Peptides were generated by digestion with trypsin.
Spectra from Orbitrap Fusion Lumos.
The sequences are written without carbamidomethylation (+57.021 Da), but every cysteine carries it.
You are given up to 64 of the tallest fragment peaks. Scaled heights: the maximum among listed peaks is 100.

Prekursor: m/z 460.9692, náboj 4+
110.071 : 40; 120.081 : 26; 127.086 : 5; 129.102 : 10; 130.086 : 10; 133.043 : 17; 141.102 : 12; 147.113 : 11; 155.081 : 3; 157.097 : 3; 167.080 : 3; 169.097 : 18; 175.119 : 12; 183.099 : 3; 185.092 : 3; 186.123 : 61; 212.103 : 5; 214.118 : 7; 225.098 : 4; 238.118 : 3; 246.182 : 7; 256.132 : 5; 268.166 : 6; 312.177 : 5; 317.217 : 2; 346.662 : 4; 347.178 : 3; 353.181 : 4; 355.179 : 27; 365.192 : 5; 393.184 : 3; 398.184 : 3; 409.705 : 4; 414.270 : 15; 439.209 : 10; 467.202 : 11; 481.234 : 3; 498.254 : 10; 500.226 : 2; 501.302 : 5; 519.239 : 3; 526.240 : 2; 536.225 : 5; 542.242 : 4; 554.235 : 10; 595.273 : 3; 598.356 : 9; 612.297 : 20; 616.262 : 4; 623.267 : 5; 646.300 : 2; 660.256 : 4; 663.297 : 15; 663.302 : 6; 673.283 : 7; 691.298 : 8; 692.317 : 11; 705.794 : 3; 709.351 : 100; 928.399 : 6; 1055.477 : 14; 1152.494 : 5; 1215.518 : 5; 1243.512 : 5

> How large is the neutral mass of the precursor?
1839.848 Da, obtained as 4 × (m/z − 1.00728).

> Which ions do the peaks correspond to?
147.11: y1
246.18: y2
317.22: y3
414.27: y4
501.30: y5
598.36: y6
467.20: b4
554.24: b5
691.30: b6
542.24: b10 2+
1243.51: b11
129.10: y1-H2O
130.09: y1-NH3
225.10: b4-H2O 2+
536.23: b5-H2O
673.28: b6-H2O
928.40: b9-H2O
705.79: b13-NH3 2+
155.08: a2
439.21: a4
526.24: a5
663.30: a6
1215.52: a11
268.17: int(PAV)
353.18: int(PSPA)
110.07: imm H
120.08: imm F
133.04: imm C(cam)

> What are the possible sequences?
1) [Gln->pyro-Glu]-QAFHSHPGTHCPSPAVK (99%)